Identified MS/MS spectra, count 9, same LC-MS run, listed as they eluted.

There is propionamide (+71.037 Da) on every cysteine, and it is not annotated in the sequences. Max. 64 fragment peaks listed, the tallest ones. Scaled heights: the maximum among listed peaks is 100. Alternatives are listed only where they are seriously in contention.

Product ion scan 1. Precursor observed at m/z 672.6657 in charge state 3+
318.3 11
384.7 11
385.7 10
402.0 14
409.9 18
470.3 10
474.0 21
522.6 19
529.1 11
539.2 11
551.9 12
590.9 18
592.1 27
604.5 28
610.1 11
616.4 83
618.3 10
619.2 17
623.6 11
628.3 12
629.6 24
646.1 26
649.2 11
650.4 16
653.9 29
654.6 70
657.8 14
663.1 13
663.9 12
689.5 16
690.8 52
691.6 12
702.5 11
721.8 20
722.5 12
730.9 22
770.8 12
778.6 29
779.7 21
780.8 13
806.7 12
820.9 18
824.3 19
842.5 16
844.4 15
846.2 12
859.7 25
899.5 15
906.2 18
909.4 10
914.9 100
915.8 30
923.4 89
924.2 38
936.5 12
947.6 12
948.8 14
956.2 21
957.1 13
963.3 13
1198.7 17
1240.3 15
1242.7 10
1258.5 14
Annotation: {"y8": 947.6, "y14++": 859.7, "y15++": 923.4, "y15+++": 616.4, "y16+++": 649.2, "b7": 842.5, "b10": 1198.7, "b5-H2O": 539.2, "b7-H2O": 824.3}
First choice: AVQEERENLEKDDELAK, 0.99
From protein: DNA-directed RNA polymerase subunit beta' (rpoC, A0A4P9C8M9) | Position in protein: 1207-1223

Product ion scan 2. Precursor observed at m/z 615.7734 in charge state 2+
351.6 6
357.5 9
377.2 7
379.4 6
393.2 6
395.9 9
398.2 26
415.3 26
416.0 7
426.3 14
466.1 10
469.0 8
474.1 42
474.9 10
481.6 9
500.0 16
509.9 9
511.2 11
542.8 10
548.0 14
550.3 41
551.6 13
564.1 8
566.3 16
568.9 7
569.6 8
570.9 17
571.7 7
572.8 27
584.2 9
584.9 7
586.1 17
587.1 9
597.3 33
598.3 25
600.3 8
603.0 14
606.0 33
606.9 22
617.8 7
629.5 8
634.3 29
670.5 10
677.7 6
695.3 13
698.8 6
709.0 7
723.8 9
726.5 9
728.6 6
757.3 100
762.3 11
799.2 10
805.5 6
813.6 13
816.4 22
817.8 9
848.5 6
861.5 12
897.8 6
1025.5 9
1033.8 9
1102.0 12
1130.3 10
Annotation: {"y4": 415.3, "y6": 603.0, "y8": 757.3, "y8++": 379.4, "y12++": 550.3, "b5": 474.1, "b9": 816.4, "y4-NH3": 398.2, "a7": 600.3, "b5 13C": 474.9}
First choice: MPGGMPGGMPGNK, 0.90
From protein: Nucleoid-associated protein CPZ25_016895 (CPZ25_016895, A0A4P9CBA4) | Position in protein: 7-19

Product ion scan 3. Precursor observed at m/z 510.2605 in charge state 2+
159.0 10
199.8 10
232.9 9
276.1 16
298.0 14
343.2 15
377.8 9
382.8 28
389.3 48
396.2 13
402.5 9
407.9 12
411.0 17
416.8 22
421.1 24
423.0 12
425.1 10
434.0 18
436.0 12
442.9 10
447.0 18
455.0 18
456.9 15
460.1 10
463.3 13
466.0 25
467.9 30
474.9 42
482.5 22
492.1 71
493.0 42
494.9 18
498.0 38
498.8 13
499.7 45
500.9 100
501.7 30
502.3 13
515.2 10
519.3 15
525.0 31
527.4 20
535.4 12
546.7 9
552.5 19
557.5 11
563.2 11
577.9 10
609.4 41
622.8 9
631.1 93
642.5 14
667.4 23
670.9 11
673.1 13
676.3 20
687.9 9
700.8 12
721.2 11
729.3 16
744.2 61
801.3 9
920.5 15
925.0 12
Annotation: {"y2": 276.1, "y3": 389.3, "y5": 609.4, "y8++": 455.0, "b3": 298.0, "b4": 411.0, "b6": 631.1, "b7": 744.2, "prec-H2O++": 500.9}
First choice: [Gln->pyro-Glu]-QEGIGYITR, 0.95
From protein: 3-methyl-2-oxobutanoate dehydrogenase subunit VorB (CPZ25_019420, A0A4P9CEP2) | Position in protein: 86-94

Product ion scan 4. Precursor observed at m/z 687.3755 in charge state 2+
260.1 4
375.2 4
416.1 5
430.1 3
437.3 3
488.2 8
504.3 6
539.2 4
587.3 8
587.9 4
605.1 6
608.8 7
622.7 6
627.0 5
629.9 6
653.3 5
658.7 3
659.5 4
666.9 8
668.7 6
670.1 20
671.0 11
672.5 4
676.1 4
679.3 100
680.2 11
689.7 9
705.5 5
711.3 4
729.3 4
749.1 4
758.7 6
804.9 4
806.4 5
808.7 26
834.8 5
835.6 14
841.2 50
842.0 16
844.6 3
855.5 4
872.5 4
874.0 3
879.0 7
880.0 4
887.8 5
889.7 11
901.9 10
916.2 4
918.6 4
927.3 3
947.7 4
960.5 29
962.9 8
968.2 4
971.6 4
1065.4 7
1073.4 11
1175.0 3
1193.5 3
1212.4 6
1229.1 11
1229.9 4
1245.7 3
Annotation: {"y10++": 587.9, "y11": 1245.7, "y2-H2O": 260.1, "y4-NH3": 504.3, "b8-H2O": 835.6, "prec-NH3++": 679.3}
First choice: QAIVQEIADKMK, 0.95
From protein: Large ribosomal subunit protein uL10 (rplJ, A0A4P9CED3) | Position in protein: 8-19

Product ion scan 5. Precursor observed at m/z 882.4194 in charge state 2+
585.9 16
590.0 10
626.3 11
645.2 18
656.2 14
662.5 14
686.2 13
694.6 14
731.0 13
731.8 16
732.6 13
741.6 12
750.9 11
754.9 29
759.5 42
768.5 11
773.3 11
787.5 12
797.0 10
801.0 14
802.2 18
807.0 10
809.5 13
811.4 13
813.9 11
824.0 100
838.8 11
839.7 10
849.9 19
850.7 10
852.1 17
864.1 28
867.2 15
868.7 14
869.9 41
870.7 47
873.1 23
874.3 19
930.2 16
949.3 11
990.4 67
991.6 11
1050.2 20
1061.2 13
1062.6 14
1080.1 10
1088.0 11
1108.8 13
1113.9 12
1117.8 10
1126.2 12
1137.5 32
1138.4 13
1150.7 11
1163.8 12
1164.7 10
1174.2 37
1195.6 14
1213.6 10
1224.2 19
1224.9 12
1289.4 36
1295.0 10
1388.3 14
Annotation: {"y5": 590.0, "y12++": 731.8, "b8": 930.2, "b9": 1061.2, "b10": 1174.2, "b11": 1289.4, "b12": 1388.3, "b13++": 759.5, "b14++": 824.0}
First choice: GMIHKTDFMLDVEEV, 0.99
From protein: Large ribosomal subunit protein uL30 (rpmD, A0A4P9CA77) | Position in protein: 46-60

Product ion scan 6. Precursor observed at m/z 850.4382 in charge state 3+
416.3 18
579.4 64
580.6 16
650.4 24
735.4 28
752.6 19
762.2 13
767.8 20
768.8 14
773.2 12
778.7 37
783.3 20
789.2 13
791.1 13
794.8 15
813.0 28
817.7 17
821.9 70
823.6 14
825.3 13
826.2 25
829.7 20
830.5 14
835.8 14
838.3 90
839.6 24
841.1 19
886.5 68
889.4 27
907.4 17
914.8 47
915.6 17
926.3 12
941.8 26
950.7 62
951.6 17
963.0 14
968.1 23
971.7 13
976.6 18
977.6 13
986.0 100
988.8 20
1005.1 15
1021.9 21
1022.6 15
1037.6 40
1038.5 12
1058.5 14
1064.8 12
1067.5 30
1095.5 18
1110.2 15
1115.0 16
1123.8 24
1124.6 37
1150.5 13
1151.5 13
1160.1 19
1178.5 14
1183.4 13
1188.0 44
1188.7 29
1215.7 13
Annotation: {"y3": 416.3, "y4": 579.4, "y5": 650.4, "y7": 778.7, "y8": 907.4, "b15++": 821.9, "b16++": 886.5, "b17++": 914.8, "b18++": 950.7, "b19++": 986.0, "b20++": 1067.5, "b22++": 1188.0, "y22+++ or b15-H2O++": 813.0, "y4 13C": 580.6}
First choice: IDGNPIRVSEM[Oxidation]LSTLEGAAYIQR, 0.90
From protein: 2-oxoglutarate oxidoreductase (CPZ25_019425, A0A4V1GMI4) | Position in protein: 153-175

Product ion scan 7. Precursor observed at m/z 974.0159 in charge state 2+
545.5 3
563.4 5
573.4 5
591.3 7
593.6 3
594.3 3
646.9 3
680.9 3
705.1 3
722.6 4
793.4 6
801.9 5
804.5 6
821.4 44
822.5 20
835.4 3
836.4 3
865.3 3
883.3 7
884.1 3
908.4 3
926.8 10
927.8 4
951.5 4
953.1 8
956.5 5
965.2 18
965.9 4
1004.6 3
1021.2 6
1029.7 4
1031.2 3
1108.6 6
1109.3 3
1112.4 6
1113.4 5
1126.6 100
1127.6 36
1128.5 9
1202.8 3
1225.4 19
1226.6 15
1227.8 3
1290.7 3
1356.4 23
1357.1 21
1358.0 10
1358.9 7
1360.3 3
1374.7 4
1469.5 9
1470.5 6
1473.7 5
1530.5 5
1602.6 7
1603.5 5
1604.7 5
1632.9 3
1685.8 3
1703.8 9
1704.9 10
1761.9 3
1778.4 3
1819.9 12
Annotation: {"y9": 1029.7, "y10": 1126.6, "y11": 1225.4, "y12": 1356.4, "y13": 1469.5, "y14": 1632.9, "y15": 1761.9, "b5": 591.3, "b7": 821.4, "b13": 1473.7, "b14": 1602.6, "b15": 1703.8, "y10-H2O": 1108.6, "b5-H2O": 573.4, "b6-NH3": 705.1, "b7-NH3": 804.5, "b15-H2O": 1685.8, "a7": 793.4, "prec-H2O++": 965.2, "b7 13C": 822.5, "y10 13C": 1127.6, "y11 13C": 1226.6, "y13 13C": 1470.5, "b14 13C": 1603.5, "b15 13C": 1704.9}
First choice: KGEYIMVPLEEALETPK, 0.99
From protein: ATP-dependent 6-phosphofructokinase (pfkA, A0A4P9C8Y5) | Position in protein: 287-303

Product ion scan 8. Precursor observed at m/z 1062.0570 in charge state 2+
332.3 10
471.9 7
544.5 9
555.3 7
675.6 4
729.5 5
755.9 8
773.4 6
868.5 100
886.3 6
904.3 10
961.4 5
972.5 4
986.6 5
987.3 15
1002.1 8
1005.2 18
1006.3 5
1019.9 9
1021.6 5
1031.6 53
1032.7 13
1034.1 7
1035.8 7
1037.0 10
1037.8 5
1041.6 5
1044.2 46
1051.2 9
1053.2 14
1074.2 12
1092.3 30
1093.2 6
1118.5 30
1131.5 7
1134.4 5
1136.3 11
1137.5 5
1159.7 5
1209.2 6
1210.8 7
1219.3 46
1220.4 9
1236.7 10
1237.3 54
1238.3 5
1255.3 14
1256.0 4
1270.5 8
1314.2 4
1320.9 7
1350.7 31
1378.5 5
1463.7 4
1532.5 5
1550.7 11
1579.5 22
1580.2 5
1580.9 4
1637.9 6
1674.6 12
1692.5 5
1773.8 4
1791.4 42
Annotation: {"y3": 332.3, "y5": 544.5, "y8": 868.5, "y9": 1031.6, "y10": 1118.5, "y11": 1219.3, "y12": 1350.7, "y14": 1550.7, "y15": 1637.9, "b8": 773.4, "b9": 904.3, "b10": 1005.2, "b11": 1092.3, "b12": 1255.3, "b15": 1579.5, "b6-H2O": 555.3, "b9-H2O": 886.3, "b10-H2O": 987.3, "b12-H2O": 1237.3, "b16-H2O": 1674.6, "b17-H2O": 1773.8, "prec-H2O++": 1053.2, "b10 13C": 1006.3, "y9 13C": 1032.7, "b11 13C": 1093.2, "y11 13C": 1220.4, "b12-H2O 13C": 1238.3}
First choice: TAAELSSLMTSYPQVLVNAK, 0.99
From protein: Phosphoglucosamine mutase (glmM, A0A4P9C6U3) | Position in protein: 354-373

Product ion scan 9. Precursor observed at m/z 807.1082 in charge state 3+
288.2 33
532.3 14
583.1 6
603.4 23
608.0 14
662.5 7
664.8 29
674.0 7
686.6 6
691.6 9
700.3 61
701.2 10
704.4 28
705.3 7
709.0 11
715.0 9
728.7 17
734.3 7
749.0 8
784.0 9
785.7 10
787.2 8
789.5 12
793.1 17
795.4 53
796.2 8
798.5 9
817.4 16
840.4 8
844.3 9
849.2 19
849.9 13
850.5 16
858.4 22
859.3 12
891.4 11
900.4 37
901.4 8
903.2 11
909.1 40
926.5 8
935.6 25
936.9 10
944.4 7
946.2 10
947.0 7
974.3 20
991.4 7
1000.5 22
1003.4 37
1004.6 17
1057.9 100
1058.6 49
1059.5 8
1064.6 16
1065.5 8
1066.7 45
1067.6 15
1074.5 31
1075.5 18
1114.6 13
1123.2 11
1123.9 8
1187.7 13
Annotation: {"y2": 288.2, "y4": 532.3, "y5": 603.4, "y6": 704.4, "y7": 817.4, "y9": 1003.4, "y10": 1074.5, "y11": 1187.7, "y13++": 715.0, "y19++": 1064.6, "b5": 662.5, "b12++": 709.0, "b16++": 909.1, "b17++": 944.4, "b19++": 1066.7, "b20++": 1123.2, "b10-H2O++": 608.0, "b14-H2O++": 793.1, "b17-H2O++": 935.6, "b19-H2O++": 1057.9, "b15++ or b7-H2O": 858.4, "y6 13C": 705.3, "y9 13C": 1004.6, "y10 13C": 1075.5}
First choice: QYKELTLDKLLAGELTAEDLR, 0.99
From protein: Propanediol dehydratase small subunit PduE (pduE, A0A4V1GM22) | Position in protein: 56-76

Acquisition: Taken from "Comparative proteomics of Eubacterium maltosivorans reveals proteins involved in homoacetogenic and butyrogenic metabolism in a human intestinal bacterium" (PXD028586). The sample under study is from Eubacterium maltosivorans. Experimental condition: material: cells; time: late exponential phase. The sample was digested using trypsin. Setup: LTQ Orbitrap, CID. Fragment tolerance: 0.5 m/z.